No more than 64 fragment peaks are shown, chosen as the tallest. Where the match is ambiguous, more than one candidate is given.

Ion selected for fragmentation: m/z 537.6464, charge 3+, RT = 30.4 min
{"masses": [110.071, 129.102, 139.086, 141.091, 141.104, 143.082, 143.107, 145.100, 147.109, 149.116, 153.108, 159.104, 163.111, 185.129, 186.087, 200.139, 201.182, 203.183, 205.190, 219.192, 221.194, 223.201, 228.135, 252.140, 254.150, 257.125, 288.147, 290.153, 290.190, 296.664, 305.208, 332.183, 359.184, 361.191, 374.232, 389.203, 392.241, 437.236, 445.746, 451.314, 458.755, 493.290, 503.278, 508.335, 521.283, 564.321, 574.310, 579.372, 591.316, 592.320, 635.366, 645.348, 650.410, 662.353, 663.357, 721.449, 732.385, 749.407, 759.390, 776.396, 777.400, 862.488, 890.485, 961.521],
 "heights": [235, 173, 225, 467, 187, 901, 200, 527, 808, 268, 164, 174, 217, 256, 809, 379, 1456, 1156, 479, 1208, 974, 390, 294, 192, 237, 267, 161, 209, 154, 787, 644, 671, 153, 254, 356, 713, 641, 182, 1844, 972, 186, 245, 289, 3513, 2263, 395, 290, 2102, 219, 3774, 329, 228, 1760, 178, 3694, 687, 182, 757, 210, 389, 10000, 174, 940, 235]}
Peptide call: (+304.21)-SEAANLAAAGK(+304.21) (prob. 99%)
Modifications: an iTRAQ 8-plex tag on the N-terminus and an iTRAQ 8-plex tag on K11 | Calculated mass: 1609.9249 Da | Precursor mass error: -4.7 ppm | Share of listed intensity explained: 70% | Bonds covered: 10 of 10 | Neutral mass: 1609.917 Da
Explained peaks: 143.082 = internal-AA | 185.129 = internal-LA | 186.087 = internal-AN | 200.139 = internal-NL-CO | 228.135 = internal-NL | 257.125 = internal-AAN | 290.190 = y3++ | 305.208 = tag ion | 392.241 = b1 | 451.314 = y1 | 493.290 = a2 | 503.278 = b2-H2O | 508.335 = y2 | 521.283 = b2 | 564.321 = a3 | 574.310 = b3-H2O | 579.372 = y3 | 592.320 = b3 | 635.366 = a4 | 645.348 = b4-H2O | 650.410 = y4 | 663.357 = b4 | 721.449 = y5 | 749.407 = a5 | 759.390 = b5-H2O | 777.400 = b5 | 862.488 = a6 | 890.485 = b6 | 961.521 = b7

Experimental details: The sample was sourced from Capra hircus. enzyme=trypsin. Spectrometer: Q Exactive HF.